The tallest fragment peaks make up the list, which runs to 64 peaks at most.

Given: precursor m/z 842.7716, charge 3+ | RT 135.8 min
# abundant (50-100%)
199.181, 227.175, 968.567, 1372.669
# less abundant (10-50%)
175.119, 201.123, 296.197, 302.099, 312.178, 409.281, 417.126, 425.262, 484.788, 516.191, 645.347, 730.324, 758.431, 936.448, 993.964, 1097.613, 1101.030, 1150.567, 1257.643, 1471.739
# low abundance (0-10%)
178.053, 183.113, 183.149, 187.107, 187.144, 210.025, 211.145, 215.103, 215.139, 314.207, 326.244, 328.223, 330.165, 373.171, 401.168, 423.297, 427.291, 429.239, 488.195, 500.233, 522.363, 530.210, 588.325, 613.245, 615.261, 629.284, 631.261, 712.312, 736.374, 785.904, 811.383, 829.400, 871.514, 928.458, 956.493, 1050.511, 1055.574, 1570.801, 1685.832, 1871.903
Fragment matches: y1 +R 175.119, y2 +H 312.178, y3 +L 425.262, y4 +Y 588.325, y5 +G 645.347, y6 +L 758.431, y7 +I 871.514, y8 +P 968.567, y8^2 484.788, y9 +E 1097.613, y10 +C[Carbamidomethyl] 1257.643, y11 +D 1372.669, y12 +V 1471.739, y12^2 736.374, y13 +V 1570.801, y13^2 785.904, y14 +D 1685.832, y16 +GE 1871.903, y16^2 936.448, y17^2 +D 993.964, y18^2 +L 1050.511, y19^2 +T 1101.030, y20^2 +V 1150.567, b2 +LI 227.175, b3 +V 326.244, b4 +T 427.291, b9 956.493, b4-18 409.281, b5-18 522.363, a2 199.181, VT-18 internal 183.113, PI-28 internal 183.149, DV-28 internal 187.107, TL-28 internal 187.144, VT internal 201.123, PI internal 211.145, DV internal 215.103, TL internal 215.139, IVT-18 internal 296.197, DGE internal 302.099, IVT internal 314.207, TLD internal 330.165, GEDV internal 401.168, DGED internal 417.126
Candidate: LIVTLDGEDVVDC[Carbamidomethyl]EPILGYLHR
Probability correct: 0.99
PTMs: carbamidomethylation on C13; Precursor error: +3.7 ppm; Explained intensity: 88%; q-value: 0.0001; Protein match: NAD(P)H-quinone oxidoreductase subunit H, chloroplastic (ndhH, P56753); Protein positions: 28-49; Taxon: Arabidopsis thaliana; Precursor neutral mass: 2525.293 Da; Order not fixed by the main ion series: G7-E8

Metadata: Species of origin: Arabidopsis thaliana. Sample details: strain: Col-0; material: flower buds. Cleavage enzyme: trypsin. The measurements were made on Q Exactive.